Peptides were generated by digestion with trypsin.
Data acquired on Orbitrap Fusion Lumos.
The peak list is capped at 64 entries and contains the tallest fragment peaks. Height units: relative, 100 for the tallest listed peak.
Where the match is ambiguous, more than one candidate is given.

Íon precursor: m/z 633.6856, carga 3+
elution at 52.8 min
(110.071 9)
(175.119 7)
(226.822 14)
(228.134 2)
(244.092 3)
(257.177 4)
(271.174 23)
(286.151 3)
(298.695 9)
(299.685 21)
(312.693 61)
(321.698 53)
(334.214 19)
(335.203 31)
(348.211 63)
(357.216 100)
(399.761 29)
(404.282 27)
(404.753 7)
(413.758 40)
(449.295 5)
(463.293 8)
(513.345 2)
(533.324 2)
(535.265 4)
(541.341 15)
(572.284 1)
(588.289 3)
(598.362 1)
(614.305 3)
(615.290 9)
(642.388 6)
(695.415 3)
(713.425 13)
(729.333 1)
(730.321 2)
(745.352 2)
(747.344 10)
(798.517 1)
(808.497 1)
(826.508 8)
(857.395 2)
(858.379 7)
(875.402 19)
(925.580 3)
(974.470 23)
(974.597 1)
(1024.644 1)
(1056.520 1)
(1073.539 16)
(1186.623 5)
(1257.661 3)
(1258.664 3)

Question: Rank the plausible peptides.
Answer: (tmtpro)-VHTAIVVQDPTMQR
Confidence in the match: 0.99
Lower-ranked matches: nothing close

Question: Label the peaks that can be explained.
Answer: 110.071 = imm. H, 175.119 = y1, 228.134 = int. VQ, 244.092 = int. QD, 271.174 = b2 2+, 286.151 = y2-NH3, 312.693 = b3-H2O 2+, 321.698 = b3 2+, 348.211 = b4-H2O 2+, 357.216 = b4 2+, 404.282 = b1, 404.753 = b5-H2O 2+, 413.758 = b5 2+, 463.293 = b6 2+, 513.345 = a2, 535.265 = y4, 541.341 = b2, 614.305 = y5-H2O, 615.290 = y5-NH3, 642.388 = b3, 695.415 = b4-H2O, 713.425 = b4, 729.333 = y6-H2O, 730.321 = y6-NH3, 747.344 = y6, 798.517 = a5, 808.497 = b5-H2O, 826.508 = b5, 857.395 = y7-H2O, 858.379 = y7-NH3, 875.402 = y7, 925.580 = b6, 974.470 = y8, 1024.644 = b7, 1056.520 = y9-NH3, 1073.539 = y9, 1186.623 = y10, 1257.661 = y11, 1258.664 = y11 iso1